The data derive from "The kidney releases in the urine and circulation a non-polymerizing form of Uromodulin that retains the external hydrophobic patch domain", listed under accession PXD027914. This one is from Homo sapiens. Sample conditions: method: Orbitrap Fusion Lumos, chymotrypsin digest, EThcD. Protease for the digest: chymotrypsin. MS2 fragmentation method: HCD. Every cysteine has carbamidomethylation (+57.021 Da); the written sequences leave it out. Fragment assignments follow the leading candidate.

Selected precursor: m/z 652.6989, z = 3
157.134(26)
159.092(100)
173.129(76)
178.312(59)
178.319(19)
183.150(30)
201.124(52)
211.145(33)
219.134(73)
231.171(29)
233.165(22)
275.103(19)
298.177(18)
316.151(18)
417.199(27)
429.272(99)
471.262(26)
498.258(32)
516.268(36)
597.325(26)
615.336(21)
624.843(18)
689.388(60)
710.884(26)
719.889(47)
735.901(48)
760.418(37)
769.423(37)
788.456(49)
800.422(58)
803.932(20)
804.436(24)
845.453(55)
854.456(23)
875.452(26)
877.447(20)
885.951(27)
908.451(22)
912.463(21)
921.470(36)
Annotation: 231.17 y(2) +VL, 719.89 b(14)++, 769.42 b(15)++ +V, 710.88 b(14)-H2O++, 760.42 b(15)-H2O++, 803.93 b(16)-H2O++, 804.44 b(16)-NH3++, 854.46 b(17)-H2O++
Interpretation: TPAVHASLDKFLASVSTVL - 60%
Precursor neutral mass: 1955.075 Da